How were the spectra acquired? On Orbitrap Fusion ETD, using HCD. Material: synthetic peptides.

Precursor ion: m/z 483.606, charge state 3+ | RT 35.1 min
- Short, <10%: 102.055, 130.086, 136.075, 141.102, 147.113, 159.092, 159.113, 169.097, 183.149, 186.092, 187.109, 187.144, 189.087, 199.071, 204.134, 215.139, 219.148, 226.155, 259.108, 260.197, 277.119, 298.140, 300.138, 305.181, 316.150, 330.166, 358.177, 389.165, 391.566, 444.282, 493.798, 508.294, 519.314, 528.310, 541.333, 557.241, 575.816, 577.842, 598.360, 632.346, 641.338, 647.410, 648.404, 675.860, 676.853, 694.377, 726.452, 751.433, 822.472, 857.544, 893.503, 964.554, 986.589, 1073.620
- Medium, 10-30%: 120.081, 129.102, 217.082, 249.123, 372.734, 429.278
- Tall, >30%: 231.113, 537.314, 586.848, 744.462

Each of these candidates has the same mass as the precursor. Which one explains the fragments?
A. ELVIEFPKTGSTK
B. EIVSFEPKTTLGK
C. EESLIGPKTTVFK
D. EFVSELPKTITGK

Answer: D, EFVSELPKTITGK.

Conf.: confident
Labelled peaks: y10 2+ at 537.314 | y7 at 744.462 | y11 2+ at 586.848 | internal-SE at 217.082 | y7 2+ at 372.734 | y8 2+ at 429.278 | y1-H2O at 129.102 | F immonium at 120.081 | a2 at 249.123 | internal-KTIT at 444.282 | y8 at 857.544 | y1 at 147.113 | y9 2+ at 493.798 | y5 at 519.314 | internal-SEL at 330.166 | internal-VSE-H2O at 298.140 | b2-H2O at 259.108 | y3 at 305.181 | y10-H2O 2+ at 528.310 | y1-NH3 at 130.086 | internal-SE-CO at 189.087 | y2 at 204.134 | internal-VSE at 316.150 | internal-TI-CO at 187.144 | y2-NH3 at 187.109 | y6 at 647.410 | internal-TI at 215.139 | internal-PK at 226.155 | y7-H2O at 726.452 | a1 at 102.055 | b2 at 277.119 | b3-H2O at 358.177 | internal-PKTIT at 541.333 | y11-H2O 2+ at 577.842 | y10 at 1073.620 | internal-PKTITG at 598.360 | internal-SE-H2O at 199.071 | y9 at 986.589 | y6 M+1 at 648.404 | y11 3+ at 391.566